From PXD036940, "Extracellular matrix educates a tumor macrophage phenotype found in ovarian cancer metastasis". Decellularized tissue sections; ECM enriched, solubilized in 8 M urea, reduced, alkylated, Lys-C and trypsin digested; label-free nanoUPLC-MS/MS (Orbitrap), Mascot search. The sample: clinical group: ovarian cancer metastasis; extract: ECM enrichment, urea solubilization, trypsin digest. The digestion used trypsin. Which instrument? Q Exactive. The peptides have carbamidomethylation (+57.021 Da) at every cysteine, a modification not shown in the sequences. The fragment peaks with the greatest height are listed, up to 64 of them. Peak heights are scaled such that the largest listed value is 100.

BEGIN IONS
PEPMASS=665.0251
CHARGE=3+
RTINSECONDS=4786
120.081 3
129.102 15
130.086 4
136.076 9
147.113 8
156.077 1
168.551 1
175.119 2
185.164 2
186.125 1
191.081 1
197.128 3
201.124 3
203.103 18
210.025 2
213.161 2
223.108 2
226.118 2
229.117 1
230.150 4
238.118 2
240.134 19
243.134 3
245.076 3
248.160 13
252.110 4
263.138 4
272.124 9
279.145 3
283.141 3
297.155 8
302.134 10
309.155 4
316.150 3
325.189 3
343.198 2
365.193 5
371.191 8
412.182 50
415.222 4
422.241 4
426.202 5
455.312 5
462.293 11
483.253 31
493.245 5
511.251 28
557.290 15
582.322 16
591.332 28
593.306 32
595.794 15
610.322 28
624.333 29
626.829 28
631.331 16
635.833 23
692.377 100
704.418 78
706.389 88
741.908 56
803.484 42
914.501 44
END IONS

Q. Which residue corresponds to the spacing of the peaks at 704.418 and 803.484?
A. Observed difference: 99.066. Matching residue: valine (V). Residue mass: 99.068.

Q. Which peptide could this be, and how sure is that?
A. (-17.03)-QKGDVVLQSDHVIETLTK
P(correct): 99%

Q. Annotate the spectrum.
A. 129.102 = y1-H2O, 130.086 = y1-NH3, 147.113 = y1, 185.164 = int VL-CO, 186.125 = int KG, 213.161 = int VL, 223.108 = b2-NH3, 230.150 = y2-H2O, 240.134 = b2, 243.134 = int IE, 248.160 = y2, 272.124 = int GDV, 279.145 = b3-H2O, 297.155 = b3, 371.191 = int GDVV, 412.182 = b4, 462.293 = y4, 483.253 = a5, 493.245 = b5-H2O, 511.251 = b5, 582.322 = a6, 591.332 = y5, 595.794 = b11++, 610.322 = b6, 626.829 = y11-H2O++, 635.833 = y11++, 692.377 = y12++, 704.418 = y6, 741.908 = y13++, 803.484 = y7

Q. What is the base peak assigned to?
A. Peak m/z 692.377 -> y12++: the last 12 residues (LQSDHVIETLTK), charge 2+.

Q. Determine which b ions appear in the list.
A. b2, b3, b4, b5, b6 and b11.

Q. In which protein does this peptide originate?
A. Unconventional myosin-Ic (MYO1C, O00159), residues 988 to 1005.

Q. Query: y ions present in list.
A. y1, y2, y4, y5, y6, y7, y11, y12 and y13.